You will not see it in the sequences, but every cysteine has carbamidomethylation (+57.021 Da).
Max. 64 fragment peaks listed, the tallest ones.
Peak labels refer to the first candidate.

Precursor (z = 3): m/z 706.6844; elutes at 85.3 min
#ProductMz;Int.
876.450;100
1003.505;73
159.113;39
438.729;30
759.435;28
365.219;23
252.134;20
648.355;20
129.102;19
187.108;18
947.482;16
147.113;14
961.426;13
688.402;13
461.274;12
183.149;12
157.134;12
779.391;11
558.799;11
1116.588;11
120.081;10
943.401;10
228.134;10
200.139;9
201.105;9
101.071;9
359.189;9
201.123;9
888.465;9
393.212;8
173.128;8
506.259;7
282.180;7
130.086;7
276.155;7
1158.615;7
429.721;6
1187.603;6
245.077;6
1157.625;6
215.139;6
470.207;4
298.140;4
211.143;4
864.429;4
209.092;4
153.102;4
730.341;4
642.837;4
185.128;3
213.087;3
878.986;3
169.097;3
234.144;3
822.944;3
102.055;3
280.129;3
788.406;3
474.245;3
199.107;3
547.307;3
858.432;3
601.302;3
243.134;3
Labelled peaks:
| m/z | ion |
|---|---|
| 147.113 | y1 +K |
| 276.155 | y2 +E |
| 547.307 | y5 +GTI |
| 648.355 | y6 +T |
| 779.391 | y7 +M |
| 876.450 | y8 +P |
| 438.729 | y8++ |
| 947.482 | y9 +A |
| 474.245 | y9++ |
| 1157.625 | y11 +PL |
| 187.108 | b2 +SV |
| 961.426 | b10 |
| 129.102 | y1-H2O |
| 130.086 | y1-NH3 |
| 858.432 | y8-H2O |
| 429.721 | y8-H2O++ |
| 169.097 | b2-H2O |
| 943.401 | b10-H2O |
| 159.113 | a2 |
| 157.134 | internal LA-CO |
| 183.149 | internal PL-CO |
| 185.128 | internal LA |
| 211.143 | internal PL |
| 215.139 | internal TI |
| 243.134 | internal IE |
| 282.180 | internal PLA |
| 601.302 | internal PMTGTI |
| 101.071 | Imm-Q |
| 102.055 | Imm-E |
Candidate: SVSSQETQGGPLAPMTGTIEK
Confidence: good
Modified residues: none | Mass error: +0.2 ppm | Matched intensity: 53% | Bonds covered: 9 of 20 | Protein match: Methylcrotonoyl-CoA carboxylase subunit alpha, mitochondrial (MCCC1, Q96RQ3) | Location: 639-659

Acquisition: The origin of the sample is Homo sapiens. The sample: method: Q Exactive, LC-MS/MS. Fragmentation = HCD.